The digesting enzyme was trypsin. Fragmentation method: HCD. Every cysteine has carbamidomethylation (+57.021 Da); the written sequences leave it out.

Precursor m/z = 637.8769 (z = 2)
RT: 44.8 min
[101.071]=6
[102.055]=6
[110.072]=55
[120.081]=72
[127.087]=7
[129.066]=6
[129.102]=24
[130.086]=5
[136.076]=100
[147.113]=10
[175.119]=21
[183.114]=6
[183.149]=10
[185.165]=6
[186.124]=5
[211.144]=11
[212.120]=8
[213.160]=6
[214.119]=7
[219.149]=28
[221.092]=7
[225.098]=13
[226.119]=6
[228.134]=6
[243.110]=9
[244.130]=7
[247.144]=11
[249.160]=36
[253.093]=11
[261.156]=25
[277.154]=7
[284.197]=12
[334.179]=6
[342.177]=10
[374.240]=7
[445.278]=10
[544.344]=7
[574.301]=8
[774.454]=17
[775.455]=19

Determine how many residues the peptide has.
Length: 12 residues.

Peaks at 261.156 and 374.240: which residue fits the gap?
The two peaks differ by 113.084; this matches leucine or isoleucine (L/I), residue mass 113.084.

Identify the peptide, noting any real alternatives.
LYGANVIVAINK, probability 99%

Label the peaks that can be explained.
136.076: immonium Y; 249.160: a2; 261.156: y2; 129.102: y1-H2O; 284.197: internal IVA; 147.113: y1; 445.278: y4; 342.177: internal GANV; 243.110: internal GAN; 244.130: y2-NH3; 374.240: y3; 277.154: b2; 544.344: y5; 334.179: b3; 130.086: y1-NH3